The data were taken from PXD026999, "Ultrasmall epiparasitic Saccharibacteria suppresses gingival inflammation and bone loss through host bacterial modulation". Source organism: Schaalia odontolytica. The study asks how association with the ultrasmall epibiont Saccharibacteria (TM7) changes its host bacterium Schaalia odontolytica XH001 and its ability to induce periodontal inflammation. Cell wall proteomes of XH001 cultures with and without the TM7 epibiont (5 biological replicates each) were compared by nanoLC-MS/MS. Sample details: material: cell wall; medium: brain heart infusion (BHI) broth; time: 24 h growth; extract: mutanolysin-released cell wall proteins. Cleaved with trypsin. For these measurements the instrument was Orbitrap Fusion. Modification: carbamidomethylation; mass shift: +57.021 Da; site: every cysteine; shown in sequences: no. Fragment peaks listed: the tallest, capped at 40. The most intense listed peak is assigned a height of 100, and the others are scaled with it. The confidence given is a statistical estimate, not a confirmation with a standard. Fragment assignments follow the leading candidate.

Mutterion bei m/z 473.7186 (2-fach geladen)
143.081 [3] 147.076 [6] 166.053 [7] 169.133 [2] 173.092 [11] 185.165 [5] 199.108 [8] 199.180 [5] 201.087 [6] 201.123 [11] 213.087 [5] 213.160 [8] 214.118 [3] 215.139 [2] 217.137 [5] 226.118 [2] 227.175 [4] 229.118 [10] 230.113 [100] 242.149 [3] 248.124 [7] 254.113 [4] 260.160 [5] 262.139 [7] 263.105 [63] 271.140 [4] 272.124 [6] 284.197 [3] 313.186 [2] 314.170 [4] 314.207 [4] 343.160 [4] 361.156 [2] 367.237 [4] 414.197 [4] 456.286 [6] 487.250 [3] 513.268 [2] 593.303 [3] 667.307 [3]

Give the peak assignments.
166.053 is y1 +M(ox), 263.105 is y2 +P, 229.118 is b2 +VE, 414.197 is b4 +AN, 513.268 is b5 +V, 199.108 is y2-CH4SO, 667.307 is b7-NH3, 201.123 is a2, 271.140 is NVG internal

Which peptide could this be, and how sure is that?
#1 VEANVGNPM(ox) - 0.99

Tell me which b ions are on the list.
b2, b4 and b5.

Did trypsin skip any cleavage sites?
None present.

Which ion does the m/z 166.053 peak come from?
Ion y1 is the peak at m/z 166.053: the last residue (M), charge 1+.